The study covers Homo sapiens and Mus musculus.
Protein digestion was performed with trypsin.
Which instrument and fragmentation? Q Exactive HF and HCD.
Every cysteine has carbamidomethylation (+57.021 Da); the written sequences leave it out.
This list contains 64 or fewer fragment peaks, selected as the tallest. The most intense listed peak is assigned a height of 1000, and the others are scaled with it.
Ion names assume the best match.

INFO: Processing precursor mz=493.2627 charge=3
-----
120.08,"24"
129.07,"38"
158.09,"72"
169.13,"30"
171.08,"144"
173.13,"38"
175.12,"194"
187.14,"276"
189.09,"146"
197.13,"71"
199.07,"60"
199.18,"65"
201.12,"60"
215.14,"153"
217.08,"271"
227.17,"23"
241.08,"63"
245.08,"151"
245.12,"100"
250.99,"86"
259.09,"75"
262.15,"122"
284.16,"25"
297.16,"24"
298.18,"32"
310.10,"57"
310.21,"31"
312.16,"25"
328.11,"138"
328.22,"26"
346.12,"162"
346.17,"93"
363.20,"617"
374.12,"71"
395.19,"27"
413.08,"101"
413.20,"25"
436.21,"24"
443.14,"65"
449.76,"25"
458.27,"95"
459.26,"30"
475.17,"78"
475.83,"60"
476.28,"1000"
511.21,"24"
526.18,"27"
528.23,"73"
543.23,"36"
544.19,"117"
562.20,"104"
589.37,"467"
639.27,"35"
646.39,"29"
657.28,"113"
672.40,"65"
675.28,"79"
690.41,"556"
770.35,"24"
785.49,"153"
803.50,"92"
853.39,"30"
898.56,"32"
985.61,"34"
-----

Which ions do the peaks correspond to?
[(158.09, "y1-17"), (173.13, "internal-SI-28"), (175.12, "y1"), (187.14, "internal-LT-28"), (189.09, "a2"), (197.13, "internal-LT-18"), (199.07, "b2-18"), (199.18, "internal-IL-28"), (201.12, "internal-SI"), (215.14, "internal-LT"), (217.08, "b2"), (227.17, "internal-IL"), (241.08, "internal-EE-18"), (245.08, "internal-DE"), (245.12, "y2-17"), (259.09, "internal-EE"), (262.15, "y2"), (310.21, "internal-ILT-18"), (328.11, "b3-18"), (328.22, "internal-ILT"), (346.12, "b3"), (346.17, "y3-17"), (363.20, "y3"), (374.12, "internal-DEE"), (458.27, "y4-18"), (459.26, "y4-17"), (475.17, "b4"), (476.28, "y4"), (544.19, "b5-18"), (562.20, "b5"), (589.37, "y5"), (657.28, "b6-18"), (672.40, "y6-18"), (675.28, "b6"), (690.41, "y6"), (785.49, "y7-18"), (803.50, "y7"), (898.56, "y8-18"), (985.61, "y9-18")]

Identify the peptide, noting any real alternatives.
TDEESILTLLTSR
Posterior probability: 99%

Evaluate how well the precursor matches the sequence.
theoretical_mz=493.2630; error=-0.6 ppm.

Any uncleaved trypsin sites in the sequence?
None were missed.

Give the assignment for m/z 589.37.
That's y5 at m/z 589.37, in other words the last 5 residues (LLTSR), charge 1+.

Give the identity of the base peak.
Ion: y4. m/z: 476.28. Corresponds to the last 4 residues (LTSR), charge 1+.